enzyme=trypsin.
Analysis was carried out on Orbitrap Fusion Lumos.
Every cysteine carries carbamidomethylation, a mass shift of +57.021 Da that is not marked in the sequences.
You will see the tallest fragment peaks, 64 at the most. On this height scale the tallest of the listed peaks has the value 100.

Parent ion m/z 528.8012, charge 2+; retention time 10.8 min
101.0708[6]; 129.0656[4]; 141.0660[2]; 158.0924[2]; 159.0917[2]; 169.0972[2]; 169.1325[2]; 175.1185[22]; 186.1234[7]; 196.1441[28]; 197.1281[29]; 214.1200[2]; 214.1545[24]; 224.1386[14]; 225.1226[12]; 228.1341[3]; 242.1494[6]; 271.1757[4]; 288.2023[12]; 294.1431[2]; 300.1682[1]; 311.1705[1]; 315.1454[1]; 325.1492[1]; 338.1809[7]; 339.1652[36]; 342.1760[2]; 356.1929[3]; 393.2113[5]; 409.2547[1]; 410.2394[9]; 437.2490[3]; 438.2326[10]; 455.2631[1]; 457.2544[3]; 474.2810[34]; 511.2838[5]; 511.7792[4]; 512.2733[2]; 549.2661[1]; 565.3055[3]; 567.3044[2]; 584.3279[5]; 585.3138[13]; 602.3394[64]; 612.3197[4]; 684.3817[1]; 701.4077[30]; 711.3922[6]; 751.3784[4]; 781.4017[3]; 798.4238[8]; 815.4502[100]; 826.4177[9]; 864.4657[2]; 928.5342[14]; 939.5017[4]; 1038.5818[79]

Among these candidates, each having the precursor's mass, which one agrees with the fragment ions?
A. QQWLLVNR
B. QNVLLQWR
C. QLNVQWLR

The answer is C, QLNVQWLR. Counting the matched b and y ions gives 2 for A, 5 for B and 10 for C.

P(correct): 0.99
Interpreted peaks:
  101.07 a1
  158.09 y1-17
  159.09 imm W
  175.12 y1
  186.12 int. NV-28
  214.12 int. NV
  214.15 a2
  224.14 b2-18
  225.12 b2-17
  228.13 int. LN
  242.15 b2
  271.18 y2-17
  288.20 y2
  300.17 int. WL
  315.15 int. QW
  338.18 b3-18
  339.17 b3-17
  342.18 int. NVQ
  356.19 b3
  437.25 b4-18
  438.23 b4-17
  455.26 b4
  457.25 y3-17
  474.28 y3
  565.31 b5-18
  584.33 y4-18
  585.31 y4-17
  602.34 y4
  684.38 y5-17
  701.41 y5
  798.42 y6-17
  815.45 y6
  864.47 b7-18
  928.53 y7